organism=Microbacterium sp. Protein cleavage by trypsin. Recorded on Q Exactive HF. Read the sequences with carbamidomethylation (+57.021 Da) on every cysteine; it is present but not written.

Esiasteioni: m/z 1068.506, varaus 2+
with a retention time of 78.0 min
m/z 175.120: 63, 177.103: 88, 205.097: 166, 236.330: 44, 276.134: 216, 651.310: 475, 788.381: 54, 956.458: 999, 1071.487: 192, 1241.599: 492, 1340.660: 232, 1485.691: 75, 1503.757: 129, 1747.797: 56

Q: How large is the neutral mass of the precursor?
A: 2134.997 Da = 2 × (m/z − 1.00728).

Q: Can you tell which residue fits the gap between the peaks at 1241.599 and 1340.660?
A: The difference is 99.061, which corresponds to valine (V), residue mass 99.068.

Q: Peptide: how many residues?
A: Residues: 19.

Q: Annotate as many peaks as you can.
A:
ion	m/z
y1 +R	175.120
y5	651.310
y8 +PAH	956.458
y9 +D	1071.487
y11 +GI	1241.599
y12 +V	1340.660
y15 +DEY	1747.797
b2 +GF	205.097
b3 +A	276.134
b14	1485.691
a2	177.103

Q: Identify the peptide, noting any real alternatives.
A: GFALDEYVGIDPAHPESYR (confidence 99%)

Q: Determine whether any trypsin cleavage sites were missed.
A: The peptide contains none.

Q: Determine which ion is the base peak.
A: Peak at m/z 956.458, assigned y8: the last 8 residues (PAHPESYR), charge 1+.

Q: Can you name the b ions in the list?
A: b2, b3 and b14.